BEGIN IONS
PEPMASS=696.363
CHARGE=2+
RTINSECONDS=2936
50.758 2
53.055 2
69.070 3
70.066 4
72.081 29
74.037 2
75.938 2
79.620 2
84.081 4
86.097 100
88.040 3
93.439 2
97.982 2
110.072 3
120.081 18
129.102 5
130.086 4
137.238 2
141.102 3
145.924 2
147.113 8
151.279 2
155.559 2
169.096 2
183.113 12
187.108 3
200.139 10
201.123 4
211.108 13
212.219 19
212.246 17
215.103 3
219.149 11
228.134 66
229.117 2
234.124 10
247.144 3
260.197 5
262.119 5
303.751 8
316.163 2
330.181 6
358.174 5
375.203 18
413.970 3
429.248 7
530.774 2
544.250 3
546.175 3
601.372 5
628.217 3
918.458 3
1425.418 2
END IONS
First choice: INFVDSDNNIIK (prob. 0.99)
Mods: none; Elemental formula: C61H98N16O21; Monoisotopic mass: 1390.7092 Da; Backbone bonds with an ion: 6 of 11; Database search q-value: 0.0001; From protein: Arabinogalactan endo-beta-1,4-galactanase (R53137_KAKDMLNK_00482, A0ABN9YN89); Protein positions: 1031-1042; Taxon: Fructobacillus tropaeoli; Neutral mass: 1390.711 Da; Stretches of unproven order: I1-N2, D5-D7, N8-I10
Fragment matches:
- immonium V, 72.08
- immonium K-NH3, 84.08
- immonium L/I, 86.10
- immonium D, 88.04
- immonium F, 120.08
- y(1)-H2O, 129.10
- y(1)-NH3, 130.09
- y(1), 147.11
- internal-VD-CO, 187.11
- a(2), 200.14
- b(2)-NH3, 211.11
- internal-VD, 215.10
- internal-FV-CO, 219.15
- b(2), 228.13
- internal-NF-CO, 234.12
- internal-FV, 247.14
- y(2), 260.20
- internal-NF, 262.12
- b(3)-NH3, 358.17
- b(3), 375.20
- y(5), 601.37
- y(8), 918.46

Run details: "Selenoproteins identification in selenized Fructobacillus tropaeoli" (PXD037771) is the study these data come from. The sample was sourced from Fructobacillus tropaeoli. The proteins were cleaved with trypsin. Mass spectrometer: Q Exactive HF. Fragmentation method: HCD.